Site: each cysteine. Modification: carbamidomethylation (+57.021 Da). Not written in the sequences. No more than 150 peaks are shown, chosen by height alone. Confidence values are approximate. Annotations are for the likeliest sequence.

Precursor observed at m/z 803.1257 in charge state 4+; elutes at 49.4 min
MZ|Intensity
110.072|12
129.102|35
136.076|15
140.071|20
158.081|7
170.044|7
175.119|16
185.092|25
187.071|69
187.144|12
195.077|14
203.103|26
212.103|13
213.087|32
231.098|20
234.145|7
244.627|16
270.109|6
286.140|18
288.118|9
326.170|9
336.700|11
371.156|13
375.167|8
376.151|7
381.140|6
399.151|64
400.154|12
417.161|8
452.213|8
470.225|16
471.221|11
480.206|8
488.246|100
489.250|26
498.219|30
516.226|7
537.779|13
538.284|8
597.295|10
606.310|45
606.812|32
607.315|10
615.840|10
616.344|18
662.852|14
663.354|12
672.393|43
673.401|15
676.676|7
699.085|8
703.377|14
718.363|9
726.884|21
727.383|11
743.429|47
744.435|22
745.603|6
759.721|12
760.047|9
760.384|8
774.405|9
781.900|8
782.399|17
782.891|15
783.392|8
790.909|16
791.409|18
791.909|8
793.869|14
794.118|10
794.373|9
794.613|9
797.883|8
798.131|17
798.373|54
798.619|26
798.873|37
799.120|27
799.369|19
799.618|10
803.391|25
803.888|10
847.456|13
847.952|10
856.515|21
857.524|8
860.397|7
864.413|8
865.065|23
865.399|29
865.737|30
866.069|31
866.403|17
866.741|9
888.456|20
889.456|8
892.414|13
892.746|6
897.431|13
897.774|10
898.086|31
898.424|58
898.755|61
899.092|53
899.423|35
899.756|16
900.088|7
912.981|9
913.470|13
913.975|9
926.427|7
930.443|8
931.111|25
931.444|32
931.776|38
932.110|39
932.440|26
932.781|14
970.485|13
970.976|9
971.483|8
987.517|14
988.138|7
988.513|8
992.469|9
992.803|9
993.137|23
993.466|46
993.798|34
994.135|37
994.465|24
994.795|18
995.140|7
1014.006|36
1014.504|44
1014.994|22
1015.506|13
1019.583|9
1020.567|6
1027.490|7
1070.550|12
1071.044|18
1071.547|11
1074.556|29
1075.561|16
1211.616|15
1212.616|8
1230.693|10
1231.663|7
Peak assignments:
175.12: y1
488.25: y4
244.63: y4++
616.34: y5
703.38: y6
774.41: y7
888.46: y8
987.52: y9
1074.56: y10
537.78: y10++
1211.62: y11
606.31: y11++
662.85: y12++
726.88: y13++
790.91: y14++
847.46: y15++
912.98: y16++
970.49: y17++
1014.01: y18++
1070.55: y19++
759.72: y20+++
471.22: y4-NH3
597.30: y11-H2O++
718.36: y13-NH3++
781.90: y14-H2O++
782.40: y14-NH3++
798.62: prec-H2O++++
270.11: internal-TGE-H2O
286.14: internal-GEV
288.12: internal-TGE
110.07: Imm-H
489.25: y4 isotope
538.28: y10++ isotope
606.81: y11++ isotope
607.32: y11++ 2nd isotope
663.35: y12++ isotope
727.38: y13++ isotope
791.41: y14++ isotope
791.91: y14++ 2nd isotope
798.87: prec-H2O++++ isotope
799.12: prec-H2O++++ 2nd isotope
799.37: prec-H2O++++ 3rd isotope
847.95: y15++ isotope
889.46: y8 isotope
988.51: y9 isotope
1014.50: y18++ isotope
1071.04: y19++ isotope
1071.55: y19++ 2nd isotope
1075.56: y10 isotope
1212.62: y11 isotope
Suggested sequence: (carb)-ETGEVVDCHLSDMLQQLHSVNASKPSER (0.90)
Precursor error: -4.4 ppm; Intensity explained: 33%; Source protein: Serine/threonine-protein kinase PLK1 (PLK1, P53350); Protein positions: 365-392; Taxon: Homo sapiens; Residues the ladder does not order: E1-C8, P25-E27

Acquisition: Sample from Homo sapiens. Peptides were generated by digestion with trypsin. How were the ions fragmented? By HCD.